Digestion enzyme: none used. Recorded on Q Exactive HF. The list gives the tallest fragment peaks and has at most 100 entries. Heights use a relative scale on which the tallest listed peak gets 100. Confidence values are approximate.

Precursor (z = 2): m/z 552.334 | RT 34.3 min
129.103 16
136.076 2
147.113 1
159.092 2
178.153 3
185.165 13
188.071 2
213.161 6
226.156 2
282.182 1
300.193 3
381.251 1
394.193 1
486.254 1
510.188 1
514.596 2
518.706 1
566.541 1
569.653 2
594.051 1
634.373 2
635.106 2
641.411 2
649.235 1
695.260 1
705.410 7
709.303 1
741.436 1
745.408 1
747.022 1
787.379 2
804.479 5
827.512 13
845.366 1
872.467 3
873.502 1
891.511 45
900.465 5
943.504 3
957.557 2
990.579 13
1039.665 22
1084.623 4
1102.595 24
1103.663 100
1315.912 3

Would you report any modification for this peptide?
Yes, the following: oxidation on M8.

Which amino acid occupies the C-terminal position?
It is lysine (K).

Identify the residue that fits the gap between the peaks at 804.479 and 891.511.
With a residue mass of 87.032, serine (S) matches the gap of 87.032.

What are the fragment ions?
147.113 → y1+ +K
634.373 → y5+
705.410 → y6+ +A
804.479 → y7+ +V
891.511 → y8+ +S
990.579 → y9+ +V
213.161 → b2+ +IV
300.193 → b3+ +S
957.557 → b9+
129.103 → y1-H2O+
641.411 → y6-CH4SO+
827.512 → y8-CH4SO+
873.502 → y8-H2O+
282.182 → b3-H2O+
381.251 → b4-H2O+
185.165 → a2+
1103.663 → parent+

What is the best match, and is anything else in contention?
IVSVAARM(+15.99)LK
Conf.: 99%